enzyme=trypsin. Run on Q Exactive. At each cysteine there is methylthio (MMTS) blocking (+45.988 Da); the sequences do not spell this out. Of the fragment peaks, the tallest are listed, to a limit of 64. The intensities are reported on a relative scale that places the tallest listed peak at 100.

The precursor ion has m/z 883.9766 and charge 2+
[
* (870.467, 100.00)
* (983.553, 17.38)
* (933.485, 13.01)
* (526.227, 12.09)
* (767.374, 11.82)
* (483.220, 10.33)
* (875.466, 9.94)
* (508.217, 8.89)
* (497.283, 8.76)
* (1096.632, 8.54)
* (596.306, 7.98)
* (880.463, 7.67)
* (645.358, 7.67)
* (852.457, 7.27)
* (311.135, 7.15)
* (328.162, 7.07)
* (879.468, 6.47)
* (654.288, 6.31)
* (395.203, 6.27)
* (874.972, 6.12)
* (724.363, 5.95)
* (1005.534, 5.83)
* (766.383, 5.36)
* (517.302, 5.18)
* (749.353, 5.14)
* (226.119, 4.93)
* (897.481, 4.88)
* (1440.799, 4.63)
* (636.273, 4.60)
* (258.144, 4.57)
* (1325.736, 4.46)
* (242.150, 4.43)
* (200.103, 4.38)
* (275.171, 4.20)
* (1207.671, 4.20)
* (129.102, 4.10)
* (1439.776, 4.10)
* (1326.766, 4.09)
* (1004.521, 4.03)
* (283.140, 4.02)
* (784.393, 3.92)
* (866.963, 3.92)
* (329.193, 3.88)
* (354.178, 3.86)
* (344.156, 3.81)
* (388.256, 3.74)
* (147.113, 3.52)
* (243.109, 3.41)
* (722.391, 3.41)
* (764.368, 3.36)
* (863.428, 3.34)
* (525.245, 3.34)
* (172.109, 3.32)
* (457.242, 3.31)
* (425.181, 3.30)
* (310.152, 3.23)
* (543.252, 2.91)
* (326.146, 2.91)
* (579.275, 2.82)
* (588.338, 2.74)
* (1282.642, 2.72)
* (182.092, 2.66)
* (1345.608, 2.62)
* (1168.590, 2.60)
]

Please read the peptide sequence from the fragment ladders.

Precursor (2+) at m/z 883.9766: neutral mass 1765.939 Da.

Reading the y ions from the C-terminus, with water plus a proton (19.018) as the start:
y1 147.113: +128.095 = K
y2 275.171: +128.058 = Q
y3 388.256: +113.085 = L/I
y4 517.302: +129.046 = E
y5 588.338: +71.036 = A
y6 645.358: +57.020 = G
y8 870.467: +225.109 = tentatively P + Q, order unknown
y9 983.553: +113.086 = L/I
y10 1096.632: +113.079 = L/I
y12 1325.736: +229.104 = tentatively Q + T, order unknown
y13 1439.776: +114.040 = N
Subtracting the last y ion from MH+: 327.17 = an unassigned stretch

b series, reading in from the N-terminus, initial value a proton (1.007):
b2 200.103: +199.096 = tentatively A + Q, order unknown
b3 328.162: +128.059 = Q
b5 543.252: +215.090 = tentatively N + T, or Q + S, order unknown
b7 784.393: +241.141 = tentatively L/I + Q, order unknown
b8 897.481: +113.088 = L/I

The complement of y 1325.736 lies 101.03 from b 543.252: T
The complement of y 1096.632 lies 128.07 from b 543.252: Q

Together the steps give [199.096 Da]QNTQLL[225.109 Da]GAELQK, with each open stretch written as its mass. Mass does not tell L from I, so L stands for either.

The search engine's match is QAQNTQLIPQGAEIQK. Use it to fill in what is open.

QA weighs 199.096, for the gap of 199.096.
PQ weighs 225.111, for the gap of 225.109.
Peptide mass: 1765.932 Da (calculated).

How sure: 99%
Fragment ions: 129.102 y1-H2O; 147.113 y1; 172.109 a2; 182.092 b2-H2O; 200.103 b2; 226.119 internal PQ; 242.150 internal QL; 243.109 internal QN; 258.144 y2-NH3; 275.171 y2; 283.140 internal PQG; 310.152 b3-H2O; 311.135 b3-NH3; 326.146 internal QNT-H2O; 328.162 b3; 344.156 internal QNT; 354.178 internal PQGA; 388.256 y3; 425.181 b4-NH3; 457.242 internal NTQL; 483.220 internal PQGAE; 517.302 y4; 525.245 b5-H2O; 526.227 b5-NH3; 543.252 b5; 588.338 y5; 596.306 internal PQGAEI; 645.358 y6; 654.288 b6-NH3; 766.383 b7-H2O; 767.374 b7-NH3; 784.393 b7; 852.457 y8-H2O; 870.467 y8; 874.972 prec-H2O(2+); 875.466 prec-NH3(2+); 879.468 b8-H2O; 880.463 b8-NH3; 897.481 b8; 983.553 y9; 1096.632 y10; 1207.671 y11-NH3; 1325.736 y12; 1439.776 y13